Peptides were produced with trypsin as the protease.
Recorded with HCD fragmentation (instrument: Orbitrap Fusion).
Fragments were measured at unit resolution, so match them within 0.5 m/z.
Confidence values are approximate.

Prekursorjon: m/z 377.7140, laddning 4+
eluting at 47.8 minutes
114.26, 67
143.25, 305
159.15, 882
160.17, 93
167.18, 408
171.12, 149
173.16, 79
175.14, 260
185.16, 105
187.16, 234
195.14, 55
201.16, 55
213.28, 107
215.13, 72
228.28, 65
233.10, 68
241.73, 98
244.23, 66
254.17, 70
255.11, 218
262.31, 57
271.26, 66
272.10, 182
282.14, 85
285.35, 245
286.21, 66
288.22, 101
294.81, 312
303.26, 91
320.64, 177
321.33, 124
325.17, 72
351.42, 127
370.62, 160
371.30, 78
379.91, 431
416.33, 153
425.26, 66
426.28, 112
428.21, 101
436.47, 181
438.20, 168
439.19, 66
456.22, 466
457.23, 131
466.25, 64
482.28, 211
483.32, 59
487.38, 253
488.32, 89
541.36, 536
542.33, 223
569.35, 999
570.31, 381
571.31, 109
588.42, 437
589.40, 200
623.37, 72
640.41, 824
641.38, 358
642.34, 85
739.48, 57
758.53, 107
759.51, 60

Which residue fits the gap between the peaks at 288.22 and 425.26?
The distance between the peaks is 137.04, which fits the residue mass of histidine (H), 137.06.

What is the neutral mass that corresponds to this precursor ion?
In daltons, 1506.827, from (m/z − 1.00728) × 4.

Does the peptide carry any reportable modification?
Nope.

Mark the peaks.
y1 +R at 175.14 | y2 +L at 288.22 | y3 +H at 425.26 | y3++ at 213.28 | y4 +G at 482.28 | y6 +AS at 640.41 | y7 +V at 739.48 | b2 +DR at 272.10 | b3++ +P at 185.16 | b4 +S at 456.22 | y2-NH3 at 271.26 | y6-NH3 at 623.37 | b2-H2O at 254.17 | b2-NH3 at 255.11 | b4-H2O at 438.20 | a2 at 244.23 | a4 at 428.21 | a5 at 541.36 | b5++ or y5++ at 285.35 | y5 or b5 at 569.35 | b4 isotope at 457.23 | y4 isotope at 483.32 | y6 isotope at 641.38

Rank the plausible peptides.
1. DRPSILSVASGHLR (99%)

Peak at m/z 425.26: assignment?
That peak, m/z 425.26, is y3: the last 3 residues (HLR), charge 1+.

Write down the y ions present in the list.
y1, y2, y3, y4, y6 and y7.

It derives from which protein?
Methyltransferase type 12 (KEC54_18475, A0AAX3WAE4), residues 184 to 197 (not unique: other genes encoding it, 1).